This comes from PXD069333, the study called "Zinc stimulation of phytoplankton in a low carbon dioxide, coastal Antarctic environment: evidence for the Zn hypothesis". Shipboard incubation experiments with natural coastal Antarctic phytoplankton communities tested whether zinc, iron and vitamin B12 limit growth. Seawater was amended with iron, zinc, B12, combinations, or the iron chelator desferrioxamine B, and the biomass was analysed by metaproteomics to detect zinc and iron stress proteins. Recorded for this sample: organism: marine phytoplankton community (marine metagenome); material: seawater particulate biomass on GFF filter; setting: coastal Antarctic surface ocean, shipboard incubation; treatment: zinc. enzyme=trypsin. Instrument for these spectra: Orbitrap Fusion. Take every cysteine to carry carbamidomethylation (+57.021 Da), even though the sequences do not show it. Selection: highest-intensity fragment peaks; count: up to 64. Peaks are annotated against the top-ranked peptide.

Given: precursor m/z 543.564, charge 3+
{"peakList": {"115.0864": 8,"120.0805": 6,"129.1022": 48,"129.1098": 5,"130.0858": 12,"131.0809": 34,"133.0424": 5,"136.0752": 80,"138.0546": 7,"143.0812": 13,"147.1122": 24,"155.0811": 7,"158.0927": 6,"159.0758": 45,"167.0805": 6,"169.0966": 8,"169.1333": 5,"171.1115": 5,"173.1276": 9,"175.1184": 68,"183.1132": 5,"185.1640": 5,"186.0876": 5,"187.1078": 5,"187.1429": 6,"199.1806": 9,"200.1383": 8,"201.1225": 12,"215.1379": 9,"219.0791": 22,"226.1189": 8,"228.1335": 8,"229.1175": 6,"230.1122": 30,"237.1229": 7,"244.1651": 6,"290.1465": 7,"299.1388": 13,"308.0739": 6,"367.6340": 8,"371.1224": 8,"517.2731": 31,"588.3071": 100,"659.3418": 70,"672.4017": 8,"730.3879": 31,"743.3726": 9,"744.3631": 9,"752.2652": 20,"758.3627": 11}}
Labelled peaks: y1 +R at 175.1184, y2 +D at 290.1465, y4 +NL at 517.2731, y5 +A at 588.3071, y6 +A at 659.3418, y7 +A at 730.3879, b2 +SA at 159.0758, b3 +A at 230.1122, b7 at 752.2652, y1-NH3 at 158.0927, a2 at 131.0809, internal AA-CO at 115.0864, internal AA at 143.0812, internal AN at 186.0876, internal NL-CO at 200.1383, internal LD-CO at 201.1225, internal AM[Oxidation] at 219.0791, internal NL at 228.1335, internal LD at 229.1175, internal M[Oxidation]C at 308.0739, immonium C(cam) at 133.0424
Suggested sequence: SAAM[Oxidation]CSQM[Oxidation]AAANLDR (prob. 99%)
Modifications: oxidation on M4 and oxidation on M8; Share of listed intensity explained: 61%; Bond coverage: 9 of 14; Observed mass: 1627.670 Da